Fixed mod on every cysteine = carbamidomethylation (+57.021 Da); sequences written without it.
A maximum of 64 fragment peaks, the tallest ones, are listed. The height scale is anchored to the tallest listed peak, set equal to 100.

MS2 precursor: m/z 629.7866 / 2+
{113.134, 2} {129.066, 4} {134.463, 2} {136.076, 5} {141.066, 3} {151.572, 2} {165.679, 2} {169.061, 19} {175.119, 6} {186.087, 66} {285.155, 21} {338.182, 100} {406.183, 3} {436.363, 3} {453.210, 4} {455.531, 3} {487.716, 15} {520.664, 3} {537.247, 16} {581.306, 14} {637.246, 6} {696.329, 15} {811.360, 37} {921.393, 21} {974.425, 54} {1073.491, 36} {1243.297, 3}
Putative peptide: GQVYDDKDYR
Certainty: 99%
Competing matches: -
Chemical formula: C54H79N15O20
Calculated monoisotopic mass: 1257.5626 Da
Precursor error: -3.1 ppm
Cleavages seen: 8 of 9
Ion assignments: 136.08 imm Y | 169.06 b2-NH3 | 175.12 y1 | 186.09 b2 | 285.16 b3 | 338.18 y2 | 406.18 y6++ | 453.21 y3 | 487.72 y7++ | 537.25 y8++ | 581.31 y4 | 696.33 y5 | 811.36 y6 | 921.39 b8 | 974.43 y7 | 1073.49 y8

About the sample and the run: Sample origin: Homo sapiens. Note that fragmentation was by HCD.